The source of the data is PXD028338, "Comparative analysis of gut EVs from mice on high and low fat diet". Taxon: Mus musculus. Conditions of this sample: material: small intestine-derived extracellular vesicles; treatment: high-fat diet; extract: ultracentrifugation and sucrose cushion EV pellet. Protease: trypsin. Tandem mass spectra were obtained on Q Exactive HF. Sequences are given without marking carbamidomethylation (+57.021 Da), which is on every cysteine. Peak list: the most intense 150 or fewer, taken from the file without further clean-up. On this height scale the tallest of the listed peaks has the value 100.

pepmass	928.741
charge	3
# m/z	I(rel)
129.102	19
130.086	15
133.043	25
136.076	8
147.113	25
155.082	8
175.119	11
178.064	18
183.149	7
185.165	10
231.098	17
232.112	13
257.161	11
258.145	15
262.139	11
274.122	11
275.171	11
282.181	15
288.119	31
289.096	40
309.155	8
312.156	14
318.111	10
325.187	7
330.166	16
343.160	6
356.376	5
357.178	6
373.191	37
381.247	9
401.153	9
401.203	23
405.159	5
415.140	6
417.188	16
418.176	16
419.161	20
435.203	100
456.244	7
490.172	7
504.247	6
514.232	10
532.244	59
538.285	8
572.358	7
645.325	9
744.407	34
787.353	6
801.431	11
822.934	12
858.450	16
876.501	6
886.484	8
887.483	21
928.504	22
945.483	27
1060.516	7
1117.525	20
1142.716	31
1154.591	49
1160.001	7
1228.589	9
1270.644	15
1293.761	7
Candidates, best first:
1. ITDAMICAGGSGASSCQGDSGGPLVCQK (0.90)
Modifications: only the fixed ones | Matched intensity: 64% | Protein's organism: Mus musculus | Order not fixed by the main ion series: I1-D3, C7-Q17, P23-V25
Peaks accounted for:
| m/z | ion |
|---|---|
| 129.102 | y1-H2O |
| 130.086 | y1-NH3 |
| 133.043 | imm C(cam) |
| 147.113 | y1 |
| 155.082 | int(GP) |
| 257.161 | y2-H2O |
| 258.145 | y2-NH3 |
| 274.122 | int(IC) |
| 275.171 | y2 |
| 288.119 | int(TDA) |
| 289.096 | int(CQ) |
| 312.156 | b3-H2O |
| 318.111 | int(DAM) |
| 325.187 | int(GGPL) |
| 330.166 | b3 |
| 373.191 | int(LVC) |
| 401.203 | b4 |
| 417.188 | y3-H2O |
| 418.176 | y3-NH3 |
| 419.161 | int(TDAM) |
| 435.203 | y3 |
| 504.247 | a5 |
| 514.232 | b5-H2O |
| 532.244 | b5 |
| 645.325 | b6 |
| 744.407 | y6 |
| 787.353 | b7-H2O |
| 801.431 | y7 |
| 858.450 | y8 |
| 945.483 | y9 |
| 1060.516 | y10 |
| 1117.525 | y11 |